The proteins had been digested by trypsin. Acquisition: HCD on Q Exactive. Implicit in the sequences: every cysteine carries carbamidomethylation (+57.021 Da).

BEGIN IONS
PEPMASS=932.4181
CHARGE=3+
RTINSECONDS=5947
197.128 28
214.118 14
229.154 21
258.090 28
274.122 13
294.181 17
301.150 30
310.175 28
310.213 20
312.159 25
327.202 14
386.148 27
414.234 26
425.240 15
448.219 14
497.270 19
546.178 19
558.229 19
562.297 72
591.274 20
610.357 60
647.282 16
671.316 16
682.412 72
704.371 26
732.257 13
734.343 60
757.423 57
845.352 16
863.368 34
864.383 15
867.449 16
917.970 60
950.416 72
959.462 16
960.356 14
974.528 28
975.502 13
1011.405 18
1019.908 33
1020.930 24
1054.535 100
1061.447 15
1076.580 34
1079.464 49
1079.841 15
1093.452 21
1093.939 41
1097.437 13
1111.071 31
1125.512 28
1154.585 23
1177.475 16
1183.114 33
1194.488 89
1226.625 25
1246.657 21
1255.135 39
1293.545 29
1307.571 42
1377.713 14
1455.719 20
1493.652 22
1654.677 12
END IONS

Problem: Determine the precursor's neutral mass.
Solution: First m/z − 1.00728, then × 3: 2794.232 Da.

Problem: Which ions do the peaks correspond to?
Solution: 562.297 is y5, 734.343 is y7 +GD, 950.416 is y9 +SE, 1079.464 is y10 +E, 1194.488 is y11 +D, 1307.571 is y12 +L, 1493.652 is y13 +W, 1019.908 is y17++, 1093.452 is y18++ +F, 301.150 is b3 +GKD, 497.270 is b5 +PV, 610.357 is b6 +I, 757.423 is b7 +F, 1061.447 is y10-H2O, 1011.405 is y17-NH3++, 310.213 is PVI internal, 386.148 is PCQ internal, 425.240 is DPVI internal, 546.178 is PCQC internal, 732.257 is PCQCW internal

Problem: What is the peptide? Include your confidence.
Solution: GKDPVIFPCQCWLDESEGDGQTTR
Confidence: firm, 99%
Next best: none close

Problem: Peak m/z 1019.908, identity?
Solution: The peak at m/z 1019.908 is assigned to y17++, which represents the last 17 residues (PCQCWLDESEGDGQTTR), charge 2+.